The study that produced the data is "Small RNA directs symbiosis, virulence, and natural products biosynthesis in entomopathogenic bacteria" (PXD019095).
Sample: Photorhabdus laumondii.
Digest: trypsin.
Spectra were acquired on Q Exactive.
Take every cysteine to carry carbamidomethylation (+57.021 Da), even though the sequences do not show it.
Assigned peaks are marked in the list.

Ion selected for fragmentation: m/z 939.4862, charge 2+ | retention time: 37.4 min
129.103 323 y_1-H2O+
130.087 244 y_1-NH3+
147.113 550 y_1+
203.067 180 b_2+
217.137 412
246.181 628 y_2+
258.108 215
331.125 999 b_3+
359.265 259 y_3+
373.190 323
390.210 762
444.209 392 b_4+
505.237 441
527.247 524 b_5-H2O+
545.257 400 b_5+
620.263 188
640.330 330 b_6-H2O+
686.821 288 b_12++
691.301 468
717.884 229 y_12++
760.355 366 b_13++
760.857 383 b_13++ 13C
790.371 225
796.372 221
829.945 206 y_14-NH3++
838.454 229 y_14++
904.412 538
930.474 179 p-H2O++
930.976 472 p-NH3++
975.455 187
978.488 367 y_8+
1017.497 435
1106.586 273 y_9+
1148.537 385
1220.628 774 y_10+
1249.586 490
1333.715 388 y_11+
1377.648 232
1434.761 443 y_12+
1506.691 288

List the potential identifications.
SDQLTINKNDENFLVK
Est. probability: 0.99
Other contenders: n/a

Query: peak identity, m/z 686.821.
Ion b_12++ is the peak at m/z 686.821: the first 12 residues (SDQLTINKNDEN), charge 2+.

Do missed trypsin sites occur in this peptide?
Missed cleavages: 1; C-terminal to K8.

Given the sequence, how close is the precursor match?
m/z (calc) = 939.4838; error = +2.5 ppm.

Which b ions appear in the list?
b2, b3, b4, b5, b12 and b13.